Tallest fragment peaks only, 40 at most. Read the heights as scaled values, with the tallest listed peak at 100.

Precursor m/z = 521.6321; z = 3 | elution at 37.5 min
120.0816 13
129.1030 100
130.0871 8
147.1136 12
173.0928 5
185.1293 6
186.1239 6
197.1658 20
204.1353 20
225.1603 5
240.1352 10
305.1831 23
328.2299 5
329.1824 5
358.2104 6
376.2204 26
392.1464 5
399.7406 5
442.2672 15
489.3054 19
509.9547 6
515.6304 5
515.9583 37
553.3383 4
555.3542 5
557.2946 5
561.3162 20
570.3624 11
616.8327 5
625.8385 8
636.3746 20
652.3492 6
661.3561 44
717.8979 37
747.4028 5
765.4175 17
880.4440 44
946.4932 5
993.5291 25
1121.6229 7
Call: KIAEKIDEFLATGK
Certainty: near certain
PTMs: none
Error: +1.9 ppm
Share of listed intensity explained: 91%
Bonds covered: 13 of 13
Protein: DNA polymerase beta (POLB, P06746)
Position in protein: 68-81
Stretches of unproven order: none
Annotated peaks: imm(F) = 120.0816 | y1-H2O = 129.1030 | y1-NH3 = 130.0871 | y1 = 147.1136 | internal AT = 173.0928 | internal IA = 185.1293 | y2-H2O = 186.1239 | y2 = 204.1353 | b2-NH3 = 225.1603 | y3 = 305.1831 | internal AEK = 329.1824 | y4-H2O = 358.2104 | y4 = 376.2204 | internal DEF = 392.1464 | b7(2+) = 399.7406 | b4 = 442.2672 | y5 = 489.3054 | precursor-H2O(3+) = 515.6304 | precursor-NH3(3+) = 515.9583 | b5-NH3 = 553.3383 | y10(2+) = 561.3162 | b5 = 570.3624 | y11-H2O(2+) = 616.8327 | y11(2+) = 625.8385 | y6 = 636.3746 | y12-H2O(2+) = 652.3492 | y12(2+) = 661.3561 | y13(2+) = 717.8979 | y7-H2O = 747.4028 | y7 = 765.4175 | y8 = 880.4440 | y9 = 993.5291 | y10 = 1121.6229

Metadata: Organism: Homo sapiens. The fragmentation method was HCD.